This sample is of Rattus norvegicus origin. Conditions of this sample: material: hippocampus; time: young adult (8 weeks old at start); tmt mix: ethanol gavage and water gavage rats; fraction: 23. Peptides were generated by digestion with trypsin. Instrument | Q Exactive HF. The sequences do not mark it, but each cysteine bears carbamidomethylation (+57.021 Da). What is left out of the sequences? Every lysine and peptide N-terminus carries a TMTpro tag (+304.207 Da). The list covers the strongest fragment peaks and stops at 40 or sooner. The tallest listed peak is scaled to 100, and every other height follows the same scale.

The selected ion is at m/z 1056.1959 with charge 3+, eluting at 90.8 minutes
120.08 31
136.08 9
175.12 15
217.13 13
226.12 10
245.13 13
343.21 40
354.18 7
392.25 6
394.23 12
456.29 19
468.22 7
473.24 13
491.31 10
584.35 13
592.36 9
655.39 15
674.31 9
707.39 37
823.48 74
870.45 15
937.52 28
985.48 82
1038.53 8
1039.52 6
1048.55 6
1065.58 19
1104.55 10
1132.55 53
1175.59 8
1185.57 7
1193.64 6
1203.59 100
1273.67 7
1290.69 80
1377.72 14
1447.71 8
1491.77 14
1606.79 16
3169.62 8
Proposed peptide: SVTDYDFAPFLN[Deamidated]NSPQQNPAAQLPAR - 0.95
Modified residues: deamidation on N12 | Monoisotopic mass: 3165.5692 Da | Precursor error: -1.0 ppm | Explained intensity: 96% | Bond coverage: 22 of 25
Peak identities: y(1) (175.12), y(3) (343.21), y(4) (456.29), y(5) (584.35), y(6) (655.39), y(8) (823.48), y(9) (937.52), y(10) (1065.58), y(11) (1193.64), y(12) (1290.69), y(13) (1377.72), y(14) (1491.77), y(15) (1606.79), b(1) (392.25), b(2) (491.31), b(3) (592.36), b(4) (707.39), b(5) (870.45), b(6) (985.48), b(7) (1132.55), b(8) (1203.59), b(10) (1447.71), y(10)-NH3 (1048.55), y(12)-NH3 (1273.67), b(8)-H2O (1185.57), a(7) (1104.55), a(8) (1175.59), internal PF-CO (217.13), internal PQ (226.12), internal PF (245.13), internal PQQ (354.18), internal PQQN (468.22), internal PFLN[Deamidated] (473.24), internal PFLN[Deamidated]NS (674.31), imm(F) (120.08), imm(Y) (136.08)